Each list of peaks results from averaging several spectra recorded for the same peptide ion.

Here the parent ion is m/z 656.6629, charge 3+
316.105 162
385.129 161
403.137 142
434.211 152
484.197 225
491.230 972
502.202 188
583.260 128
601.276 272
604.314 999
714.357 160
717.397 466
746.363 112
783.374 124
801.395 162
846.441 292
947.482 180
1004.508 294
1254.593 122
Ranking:
- AEDSVVLSYGTELIGMQR (prob. 0.99)
PTMs: none
Formula: C84H138N22O30S
Monoisotopic mass: 1966.9670 Da
Share of listed intensity explained: 98%
Backbone bonds with an ion: 13 of 17
Order not fixed by the main ion series: A1-D3, M16-R18
Peak identities:
316.105 → b3
385.129 → b4-H2O
403.137 → b4
434.211 → y3
484.197 → b5-H2O
491.230 → y4
502.202 → b5
583.260 → b6-H2O
601.276 → b6
604.314 → y5
714.357 → b7
717.397 → y6
783.374 → b8-H2O
801.395 → b8
846.441 → y7
947.482 → y8
1004.508 → y9
1254.593 → y11

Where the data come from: Species: Zea mays. These are CID spectra.